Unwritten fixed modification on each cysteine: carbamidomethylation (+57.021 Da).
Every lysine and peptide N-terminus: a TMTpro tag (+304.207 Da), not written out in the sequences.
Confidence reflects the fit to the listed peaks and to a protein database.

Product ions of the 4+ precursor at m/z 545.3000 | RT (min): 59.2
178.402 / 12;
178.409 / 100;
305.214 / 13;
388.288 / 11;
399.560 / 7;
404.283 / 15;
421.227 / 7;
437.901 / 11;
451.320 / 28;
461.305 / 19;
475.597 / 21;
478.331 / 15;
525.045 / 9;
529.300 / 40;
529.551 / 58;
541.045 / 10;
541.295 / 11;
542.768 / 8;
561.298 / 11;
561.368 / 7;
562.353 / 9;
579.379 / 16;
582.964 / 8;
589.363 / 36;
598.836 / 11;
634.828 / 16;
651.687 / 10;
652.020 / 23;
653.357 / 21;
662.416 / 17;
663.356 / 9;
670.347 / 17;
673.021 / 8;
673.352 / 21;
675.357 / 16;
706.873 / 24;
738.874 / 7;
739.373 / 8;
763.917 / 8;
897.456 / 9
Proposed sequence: VGQLSEGAIAAIM[Oxidation]QK and a calcium ion in place of two protons (+37.947 Da), position not fixed by the fragments
Est. probability: 0.40
Also possible: none
Precursor neutral mass: 2177.171 Da
Peak identities: 451.320 y1; 579.379 y2; 738.874 y11++; 404.283 b1; 461.305 b2; 589.363 b3; 562.353 y2-NH3; 662.416 y3-CH4SO; 706.873 y11-CH4SO++; 561.368 a3; 529.300 p-CH4SO++++; 541.045 p-NH3++++; 305.214 whole tag; 529.551 p-CH4SO++++ isotope; 541.295 p-NH3++++ isotope; 739.373 y11++ isotope

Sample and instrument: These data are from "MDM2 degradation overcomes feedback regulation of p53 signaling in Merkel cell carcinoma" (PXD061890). The sample derives from Homo sapiens. Digestion of the proteins employed trypsin. MS2 spectra: HCD, acquired on Orbitrap Fusion Lumos.